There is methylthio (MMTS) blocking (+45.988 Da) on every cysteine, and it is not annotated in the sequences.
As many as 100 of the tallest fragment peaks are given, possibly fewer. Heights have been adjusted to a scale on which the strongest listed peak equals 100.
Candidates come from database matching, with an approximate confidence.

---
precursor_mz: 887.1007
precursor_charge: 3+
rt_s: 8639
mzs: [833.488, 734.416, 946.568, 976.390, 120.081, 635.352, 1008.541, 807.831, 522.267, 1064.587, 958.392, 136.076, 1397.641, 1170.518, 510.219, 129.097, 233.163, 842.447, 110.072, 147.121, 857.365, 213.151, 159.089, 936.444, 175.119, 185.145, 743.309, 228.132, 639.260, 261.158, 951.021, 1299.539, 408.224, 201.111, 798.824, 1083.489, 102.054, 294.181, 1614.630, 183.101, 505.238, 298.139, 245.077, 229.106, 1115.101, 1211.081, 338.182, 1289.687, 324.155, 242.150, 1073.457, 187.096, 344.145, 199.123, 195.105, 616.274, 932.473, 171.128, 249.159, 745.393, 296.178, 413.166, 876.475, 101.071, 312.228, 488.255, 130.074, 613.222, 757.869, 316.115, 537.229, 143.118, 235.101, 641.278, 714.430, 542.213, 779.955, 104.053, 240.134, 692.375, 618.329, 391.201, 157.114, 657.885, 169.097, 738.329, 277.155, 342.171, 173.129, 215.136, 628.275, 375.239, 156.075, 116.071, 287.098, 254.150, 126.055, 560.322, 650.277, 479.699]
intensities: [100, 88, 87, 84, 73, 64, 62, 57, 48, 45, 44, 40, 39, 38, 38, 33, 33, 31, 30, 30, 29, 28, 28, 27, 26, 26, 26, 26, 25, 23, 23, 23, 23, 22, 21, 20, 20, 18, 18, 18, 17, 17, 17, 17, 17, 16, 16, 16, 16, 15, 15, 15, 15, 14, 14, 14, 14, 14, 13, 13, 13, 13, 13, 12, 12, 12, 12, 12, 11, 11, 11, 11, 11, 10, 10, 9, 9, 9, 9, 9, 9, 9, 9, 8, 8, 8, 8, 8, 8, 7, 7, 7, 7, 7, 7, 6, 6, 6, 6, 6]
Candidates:
#1 IYSHDGTDSPPEADEVIVVLNNFK (99%)
Modifications: none
Share of listed intensity explained: 57%
Observed mass: 2658.280 Da
Stretches of unproven order: I1-Y2, S3-D5, G6-S9, A13-D14, F23-K24
Fragment matches:
mz,ion
102.054,immonium E
110.072,immonium H
120.081,immonium F
136.076,immonium Y
245.077,int. DE
249.159,a2
277.155,b2
294.181,y2
298.139,int. PEA
312.228,int. VIV
316.115,int. EAD
324.155,int. PPE
344.145,int. DEV
391.201,y3-NH3
408.224,y3
413.166,int. PEAD
479.699,b9-H2O++
505.238,y4-NH3
510.219,int. PPEAD
522.267,y4
537.229,b10++
616.274,b5
618.329,y5-NH3
635.352,y5
639.260,int. PPEADE
641.278,b12-H2O++
650.277,b12++
734.416,y6
743.309,b14++
745.393,y13++
798.824,b15-H2O++
807.831,b15++
833.488,y7
842.447,y15++
857.365,b16++
946.568,y8
958.392,b9-H2O
976.390,b9
1073.457,b10
1170.518,b11
1299.539,b12
1614.630,b15

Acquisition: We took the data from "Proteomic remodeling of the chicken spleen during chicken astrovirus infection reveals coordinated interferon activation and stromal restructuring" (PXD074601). Source organism: Gallus gallus. Spleen homogenized in SDS buffer, FASP digestion with trypsin/LysC after TCEP reduction and MMTS alkylation; nanoAcquity UPLC RP-18 160 min gradient, Q Exactive, data-dependent top-12 MS/MS, label-free quantification. Sample details: strain: specific-pathogen-free White Leghorn; material: spleen; time: 4 days post-infection. Digestion was done with trypsin. The instrument used was Q Exactive.